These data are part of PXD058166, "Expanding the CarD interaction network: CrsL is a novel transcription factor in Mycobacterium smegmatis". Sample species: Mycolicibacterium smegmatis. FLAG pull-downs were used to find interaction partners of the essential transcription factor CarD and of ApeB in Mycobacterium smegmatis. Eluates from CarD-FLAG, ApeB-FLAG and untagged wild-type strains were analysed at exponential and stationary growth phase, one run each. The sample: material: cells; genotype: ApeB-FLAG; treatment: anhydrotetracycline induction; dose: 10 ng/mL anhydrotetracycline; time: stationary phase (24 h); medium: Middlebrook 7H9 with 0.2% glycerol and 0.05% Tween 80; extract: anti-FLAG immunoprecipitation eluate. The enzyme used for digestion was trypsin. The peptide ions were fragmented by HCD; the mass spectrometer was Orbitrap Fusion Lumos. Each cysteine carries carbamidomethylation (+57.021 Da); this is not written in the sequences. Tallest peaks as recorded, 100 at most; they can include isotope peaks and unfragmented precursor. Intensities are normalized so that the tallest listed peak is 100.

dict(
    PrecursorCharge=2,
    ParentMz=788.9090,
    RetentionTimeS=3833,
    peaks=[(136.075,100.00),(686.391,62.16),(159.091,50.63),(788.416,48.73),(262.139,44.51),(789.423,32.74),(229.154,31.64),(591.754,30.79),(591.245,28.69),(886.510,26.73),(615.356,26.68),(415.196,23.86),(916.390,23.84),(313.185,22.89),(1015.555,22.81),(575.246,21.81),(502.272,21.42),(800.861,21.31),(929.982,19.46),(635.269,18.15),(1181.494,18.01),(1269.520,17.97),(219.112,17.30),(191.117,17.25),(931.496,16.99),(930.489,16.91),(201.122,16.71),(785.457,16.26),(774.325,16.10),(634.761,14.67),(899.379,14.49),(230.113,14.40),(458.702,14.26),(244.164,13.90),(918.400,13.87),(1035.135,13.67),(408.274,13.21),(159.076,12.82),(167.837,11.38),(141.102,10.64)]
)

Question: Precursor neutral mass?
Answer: 1575.803 Da; that is (m/z − 1.00728) times 2.

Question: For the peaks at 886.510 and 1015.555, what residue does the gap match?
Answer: A gap of 129.045 fits glutamate (E), residue mass 129.043.

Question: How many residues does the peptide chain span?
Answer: It has 13 residues.

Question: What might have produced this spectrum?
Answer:
1. DIWFETVAIAQQR (0.99)

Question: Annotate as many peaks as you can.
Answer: imm. W (159.091), a2 (201.122), internal-IAQ (313.185), b3 (415.196), y4 (502.272), y5 (615.356), y6 (686.391), y7 (785.457), y8 (886.510), y9 (1015.555)

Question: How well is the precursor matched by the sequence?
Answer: Taking 788.9095 as the calculated m/z, the error equals -0.7 ppm.